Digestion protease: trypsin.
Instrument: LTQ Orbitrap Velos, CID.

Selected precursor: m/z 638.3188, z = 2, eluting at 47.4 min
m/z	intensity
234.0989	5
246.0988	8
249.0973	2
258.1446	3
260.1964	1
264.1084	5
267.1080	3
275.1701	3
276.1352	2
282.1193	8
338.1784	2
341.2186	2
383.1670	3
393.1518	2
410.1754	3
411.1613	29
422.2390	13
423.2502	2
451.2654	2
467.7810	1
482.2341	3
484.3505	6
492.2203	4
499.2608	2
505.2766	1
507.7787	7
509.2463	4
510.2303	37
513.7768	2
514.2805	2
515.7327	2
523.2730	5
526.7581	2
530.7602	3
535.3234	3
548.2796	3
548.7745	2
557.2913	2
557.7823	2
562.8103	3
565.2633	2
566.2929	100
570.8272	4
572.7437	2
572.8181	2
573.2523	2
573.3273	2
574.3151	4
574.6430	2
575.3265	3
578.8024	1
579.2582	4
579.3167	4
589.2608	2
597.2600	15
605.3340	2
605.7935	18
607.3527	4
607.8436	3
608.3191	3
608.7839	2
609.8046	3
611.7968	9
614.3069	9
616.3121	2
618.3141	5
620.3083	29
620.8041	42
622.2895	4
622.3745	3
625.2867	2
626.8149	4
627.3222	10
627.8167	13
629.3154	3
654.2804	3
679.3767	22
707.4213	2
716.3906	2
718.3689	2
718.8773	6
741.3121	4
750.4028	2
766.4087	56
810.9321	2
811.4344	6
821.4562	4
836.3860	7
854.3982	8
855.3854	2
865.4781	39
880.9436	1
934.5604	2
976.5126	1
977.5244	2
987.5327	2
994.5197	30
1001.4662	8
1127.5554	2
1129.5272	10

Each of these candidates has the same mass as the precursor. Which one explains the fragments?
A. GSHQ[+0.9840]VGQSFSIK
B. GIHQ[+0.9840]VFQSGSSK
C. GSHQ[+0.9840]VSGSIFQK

Choice C (GSHQ[+0.9840]VSGSIFQK). Ion matches (b and y): 11 for A, 3 for B and 19 for C.

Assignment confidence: almost certain, 99%
Peak labels: 258.14 [y2-17] | 264.11 [b3-18] | 267.11 [internal HQ[+0.9840]] | 275.17 [y2] | 276.14 [internal FQ] | 282.12 [b3] | 383.17 [a4] | 393.15 [b4-18] | 411.16 [b4] | 422.24 [y3] | 482.23 [a5] | 492.22 [b5-18] | 510.23 [b5] | 535.32 [y4] | 557.29 [y10-18^2] | 557.78 [y10-17^2] | 565.26 [b11^2] | 566.29 [y10^2] | 597.26 [b6] | 605.33 [y5-17] | 609.80 [y11^2] | 629.32 [p-18^2] | 654.28 [b7] | 679.38 [y6] | 741.31 [b8] | 766.41 [y7] | 836.39 [b9-18] | 854.40 [b9] | 865.48 [y8] | 976.51 [y9-18] | 994.52 [y9] | 1001.47 [b10] | 1129.53 [b11]